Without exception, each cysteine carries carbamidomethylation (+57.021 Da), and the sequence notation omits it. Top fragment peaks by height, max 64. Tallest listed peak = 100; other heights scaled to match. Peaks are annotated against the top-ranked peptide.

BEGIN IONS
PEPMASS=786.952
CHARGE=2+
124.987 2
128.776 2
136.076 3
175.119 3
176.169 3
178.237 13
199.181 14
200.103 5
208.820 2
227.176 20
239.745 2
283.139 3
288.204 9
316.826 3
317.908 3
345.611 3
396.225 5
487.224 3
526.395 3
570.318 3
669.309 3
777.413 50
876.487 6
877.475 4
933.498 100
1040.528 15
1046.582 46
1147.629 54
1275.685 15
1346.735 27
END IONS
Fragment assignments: 175.12 y1 +R, 288.20 y2 +L, 777.41 y7, 876.49 y8 +V, 933.50 y9 +G, 1046.58 y10 +L, 1147.63 y11 +T, 1275.69 y12 +Q, 1346.74 y13 +A, 227.18 b2 +LL, 199.18 a2, 200.10 internal-AQ
Putative peptide: LLAQTLGVSSVSELR, probability 99%
Mods: none
Formula: C68H121N19O23
Calculated monoisotopic mass: 1571.8883 Da
Share of listed intensity explained: 82%
Bonds covered: 9 of 14
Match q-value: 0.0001
Stretches of unproven order: S9-E13

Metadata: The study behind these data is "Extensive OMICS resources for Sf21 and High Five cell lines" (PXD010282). The study's record names Spodoptera frugiperda and Trichoplusia ni. The sample: strain: High Five; material: cells; extract: tryptic peptides, high pH reversed-phase prefractionated; method: MaxQuant Andromeda peak list, HCD FTMS. The peptides come from proteins digested with trypsin. Peaks come from MaxQuant's processed lists, in which most multiply charged fragments are given as 1+.